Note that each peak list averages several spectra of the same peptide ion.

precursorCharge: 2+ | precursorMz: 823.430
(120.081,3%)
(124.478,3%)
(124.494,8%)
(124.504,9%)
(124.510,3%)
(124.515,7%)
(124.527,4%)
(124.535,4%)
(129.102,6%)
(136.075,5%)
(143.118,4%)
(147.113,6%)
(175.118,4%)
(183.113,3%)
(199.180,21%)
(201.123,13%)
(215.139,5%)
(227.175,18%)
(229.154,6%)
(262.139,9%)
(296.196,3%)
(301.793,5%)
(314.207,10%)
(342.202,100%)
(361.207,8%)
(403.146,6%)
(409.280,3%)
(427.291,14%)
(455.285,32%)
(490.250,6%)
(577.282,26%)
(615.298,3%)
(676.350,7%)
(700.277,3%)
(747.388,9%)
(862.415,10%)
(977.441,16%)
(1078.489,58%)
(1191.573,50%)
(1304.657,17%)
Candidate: IDIIITDDAVSEVDK
Posterior probability: 99%
Mods: none | Elemental formula: C71H120N16O28 | Calculated monoisotopic mass: 1644.8458 Da | Share of listed intensity explained: 84% | Bond coverage: 12 of 14 | Residues the ladder does not order: I1-I3
Peak labels: y(1)-H2O (129.102), y(1) (147.113), int. II-CO (199.180), a(2) (201.123), int. IT (215.139), int. II (227.175), y(2) (262.139), a(3) (314.207), b(3) (342.202), y(3) (361.207), int. TDDA (403.146), a(4) (427.291), b(4) (455.285), y(4) (490.250), y(5) (577.282), y(6) (676.350), y(7) (747.388), y(8) (862.415), y(9) (977.441), y(10) (1078.489), y(11) (1191.573), y(12) (1304.657)

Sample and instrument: Species sampled: Escherichia coli. Peptide fragmentation: HCD.